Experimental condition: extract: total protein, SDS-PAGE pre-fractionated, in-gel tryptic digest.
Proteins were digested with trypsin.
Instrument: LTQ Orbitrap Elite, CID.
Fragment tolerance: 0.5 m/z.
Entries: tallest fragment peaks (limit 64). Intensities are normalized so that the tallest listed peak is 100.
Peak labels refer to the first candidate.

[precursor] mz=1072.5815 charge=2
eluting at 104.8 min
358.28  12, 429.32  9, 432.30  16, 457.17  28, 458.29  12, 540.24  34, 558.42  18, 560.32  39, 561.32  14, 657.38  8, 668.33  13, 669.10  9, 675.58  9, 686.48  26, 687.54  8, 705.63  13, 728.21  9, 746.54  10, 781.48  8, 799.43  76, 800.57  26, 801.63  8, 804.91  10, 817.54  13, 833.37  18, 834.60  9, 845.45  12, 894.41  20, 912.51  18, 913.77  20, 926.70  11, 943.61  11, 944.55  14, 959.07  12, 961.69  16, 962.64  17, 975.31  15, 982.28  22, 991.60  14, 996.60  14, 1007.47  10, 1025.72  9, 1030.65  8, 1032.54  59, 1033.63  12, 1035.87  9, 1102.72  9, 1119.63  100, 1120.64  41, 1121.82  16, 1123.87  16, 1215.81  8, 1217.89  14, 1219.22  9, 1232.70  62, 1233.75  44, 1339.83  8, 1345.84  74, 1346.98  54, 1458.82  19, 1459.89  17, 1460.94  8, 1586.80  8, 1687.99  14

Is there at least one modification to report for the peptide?
Yes. Modification entry: acetylation on the N-terminus.

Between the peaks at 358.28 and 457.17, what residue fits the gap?
The residue matching the gap of 98.89 is valine (V), residue mass 99.07.

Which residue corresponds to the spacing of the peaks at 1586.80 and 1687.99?
The separation is 101.19, consistent with threonine (T) at residue mass 101.05.

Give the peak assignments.
560.32: y5
746.54: y7
833.37: y8
1032.54: y10
1119.63: y11
1232.70: y12
1345.84: y13
1458.82: y14
1586.80: y15
1687.99: y16
358.28: b3
457.17: b4
558.42: b5
686.48: b6
799.43: b7
912.51: b8
1025.72: b9
657.38: y6-H2O
944.55: y9-NH3
540.24: b5-H2O
668.33: b6-H2O
781.48: b7-H2O
894.41: b8-H2O
429.32: a4
458.29: b4 iso1
561.32: y5 iso1
687.54: b6 iso1
800.57: b7 iso1
1033.63: y10 iso1
1120.64: y11 iso1
1233.75: y12 iso1
1346.98: y13 iso1
1459.89: y14 iso1

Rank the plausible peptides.
(+42.01)-SLDVTQILLSAQSADGSIRK (0.99)

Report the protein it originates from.
Importin N-terminal domain-containing protein (A0A3B6MM85, Triticum aestivum), residues 2 to 21 (not unique: other genes encoding it, 8).